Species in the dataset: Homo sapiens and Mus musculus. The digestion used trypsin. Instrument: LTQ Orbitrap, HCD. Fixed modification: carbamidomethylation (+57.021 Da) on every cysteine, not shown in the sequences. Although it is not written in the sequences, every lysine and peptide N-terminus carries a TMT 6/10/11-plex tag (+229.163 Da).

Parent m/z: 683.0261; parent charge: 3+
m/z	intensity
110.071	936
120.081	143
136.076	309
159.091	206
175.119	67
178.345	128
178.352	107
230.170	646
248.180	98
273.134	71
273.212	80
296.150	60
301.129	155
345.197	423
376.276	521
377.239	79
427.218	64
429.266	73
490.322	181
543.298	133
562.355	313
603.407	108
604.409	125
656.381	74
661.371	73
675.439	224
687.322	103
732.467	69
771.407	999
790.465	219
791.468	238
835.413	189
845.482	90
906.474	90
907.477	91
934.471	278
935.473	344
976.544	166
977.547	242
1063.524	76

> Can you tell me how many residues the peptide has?
Peptide length = 12 residues.

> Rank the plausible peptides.
DPTLDYHWDLWK
Confidence: firm, 99%

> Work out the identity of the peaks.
[(771.407, "b5"), (110.071, "imm. H"), (230.170, "tag ion"), (376.276, "y1"), (345.197, "b1"), (562.355, "y2"), (136.076, "imm. Y"), (934.471, "b6"), (675.439, "y3"), (790.465, "y4"), (159.091, "imm. W"), (976.544, "y5"), (301.129, "internal-YH"), (543.298, "b3"), (907.477, "a6 13C"), (906.474, "a6"), (656.381, "b4"), (273.134, "internal-YH-CO"), (427.218, "internal-PTLD")]